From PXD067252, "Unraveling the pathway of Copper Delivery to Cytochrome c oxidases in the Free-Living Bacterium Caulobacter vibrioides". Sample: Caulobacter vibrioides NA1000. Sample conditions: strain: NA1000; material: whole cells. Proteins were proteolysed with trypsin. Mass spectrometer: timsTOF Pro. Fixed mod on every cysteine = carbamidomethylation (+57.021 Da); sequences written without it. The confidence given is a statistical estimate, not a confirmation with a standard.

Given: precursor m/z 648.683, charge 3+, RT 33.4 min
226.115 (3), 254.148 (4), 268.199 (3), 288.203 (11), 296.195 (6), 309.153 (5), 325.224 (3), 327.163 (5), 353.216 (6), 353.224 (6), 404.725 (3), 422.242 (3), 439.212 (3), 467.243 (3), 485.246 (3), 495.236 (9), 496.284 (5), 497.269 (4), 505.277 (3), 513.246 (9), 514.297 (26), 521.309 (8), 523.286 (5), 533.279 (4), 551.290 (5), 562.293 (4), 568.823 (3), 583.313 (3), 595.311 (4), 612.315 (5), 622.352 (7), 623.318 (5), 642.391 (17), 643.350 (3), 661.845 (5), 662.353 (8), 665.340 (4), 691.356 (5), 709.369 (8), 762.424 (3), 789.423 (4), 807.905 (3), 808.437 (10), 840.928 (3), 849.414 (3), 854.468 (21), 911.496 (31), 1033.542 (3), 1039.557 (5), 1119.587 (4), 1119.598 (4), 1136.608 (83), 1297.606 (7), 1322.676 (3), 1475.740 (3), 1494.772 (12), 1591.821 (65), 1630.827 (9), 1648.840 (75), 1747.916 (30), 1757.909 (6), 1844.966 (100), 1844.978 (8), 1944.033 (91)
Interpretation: VPVGPATWPQGPDKPEIR - 99%
Mods: none
Molecular formula: C89H138N24O25
Calculated monoisotopic mass: 1943.0265 Da
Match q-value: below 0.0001
Protein match: Lysophospholipid acyltransferase (CCNA_00306, A0A0H3C491)
Position in protein: 61-78
Protein's organism: Caulobacter vibrioides
Neutral mass: 1943.027 Da
Order taken from the database: P12-D13, P15-E16, I17-R18
Marked peaks: 288.203 = y2+, 514.297 = y4+, 642.391 = y5+, 854.468 = y7+, 911.496 = y8+, 1039.557 = y9+, 1136.608 = y10+, 1322.676 = y11+, 661.845 = y11++, 1494.772 = y13+, 1591.821 = y14+, 1648.840 = y15+, 1747.916 = y16+, 1844.966 = y17+, 296.195 = b3+, 353.216 = b4+, 521.309 = b6+, 622.352 = b7+, 808.437 = b8+, 1033.542 = b10+, 496.284 = y4-H2O+, 497.269 = y4-NH3+, 1119.587 = y10-NH3+, 1630.827 = y15-H2O+, 268.199 = a3+, 325.224 = a4+, 1944.033 = parent+, 254.148 = PVG internal, 327.163 = GPAT internal, 422.242 = PVGPA internal, 513.246 = TWPQ internal, 523.286 = PVGPAT internal, 623.318 = PQGPDK internal